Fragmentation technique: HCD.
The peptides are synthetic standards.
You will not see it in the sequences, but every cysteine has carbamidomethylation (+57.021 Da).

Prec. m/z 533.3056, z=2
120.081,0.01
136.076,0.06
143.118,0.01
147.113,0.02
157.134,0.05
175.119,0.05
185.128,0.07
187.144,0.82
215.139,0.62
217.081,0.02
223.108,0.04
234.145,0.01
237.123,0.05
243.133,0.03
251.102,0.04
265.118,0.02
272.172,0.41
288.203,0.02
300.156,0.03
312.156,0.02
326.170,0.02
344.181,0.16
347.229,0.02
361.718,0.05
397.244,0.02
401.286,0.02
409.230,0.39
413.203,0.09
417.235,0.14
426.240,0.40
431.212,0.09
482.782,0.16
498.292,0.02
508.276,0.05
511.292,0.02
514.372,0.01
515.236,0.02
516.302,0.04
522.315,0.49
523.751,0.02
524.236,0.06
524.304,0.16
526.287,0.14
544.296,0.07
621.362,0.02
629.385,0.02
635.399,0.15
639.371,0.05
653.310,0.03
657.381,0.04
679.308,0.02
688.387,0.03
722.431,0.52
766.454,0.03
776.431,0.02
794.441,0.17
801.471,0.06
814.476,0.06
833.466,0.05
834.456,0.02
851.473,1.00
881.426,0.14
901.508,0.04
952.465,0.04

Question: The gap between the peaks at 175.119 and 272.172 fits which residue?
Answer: It works out to 97.053, which fits proline (P) (residue mass 97.053).

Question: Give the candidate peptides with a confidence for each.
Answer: TLESILHPR
Confidence: 0.99

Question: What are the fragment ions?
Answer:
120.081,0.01 [?]
136.076,0.06 [?]
143.118,0.01 [?]
147.113,0.02 [?]
157.134,0.05 [?]
175.119,0.05 [y1+]
185.128,0.07 [?]
187.144,0.82 [a2+]
215.139,0.62 [b2+]
217.081,0.02 [internal ES]
223.108,0.04 [?]
234.145,0.01 [?]
237.123,0.05 [?]
243.133,0.03 [internal LE]
251.102,0.04 [?]
265.118,0.02 [?]
272.172,0.41 [y2+]
288.203,0.02 [?]
300.156,0.03 [?]
312.156,0.02 [?]
326.170,0.02 [b3-H2O+]
344.181,0.16 [b3+]
347.229,0.02 [?]
361.718,0.05 [y6++]
397.244,0.02 [?]
401.286,0.02 [?]
409.230,0.39 [y3+]
413.203,0.09 [b4-H2O+]
417.235,0.14 [y7-H2O++]
426.240,0.40 [y7++]
431.212,0.09 [b4+]
482.782,0.16 [y8++]
498.292,0.02 [?]
508.276,0.05 [?]
511.292,0.02 [?]
514.372,0.01 [?]
515.236,0.02 [?]
516.302,0.04 [a5+]
522.315,0.49 [y4+]
523.751,0.02 [?]
524.236,0.06 [?]
524.304,0.16 [precursor-H2O++]
526.287,0.14 [b5-H2O+]
544.296,0.07 [b5+]
621.362,0.02 [?]
629.385,0.02 [a6+]
635.399,0.15 [y5+]
639.371,0.05 [b6-H2O+]
653.310,0.03 [?]
657.381,0.04 [b6+]
679.308,0.02 [?]
688.387,0.03 [?]
722.431,0.52 [y6+]
766.454,0.03 [?]
776.431,0.02 [b7-H2O+]
794.441,0.17 [b7+]
801.471,0.06 [?]
814.476,0.06 [?]
833.466,0.05 [y7-H2O+]
834.456,0.02 [?]
851.473,1.00 [y7+]
881.426,0.14 [?]
901.508,0.04 [?]
952.465,0.04 [?]
Probably co-isolated: YSGDQILIR, charge 2, m/z 532.79; its peaks: 251.102 b2+; 288.203 y2+; 401.286 y3+; 514.372 y4+; 814.476 y7+; 901.508 y8+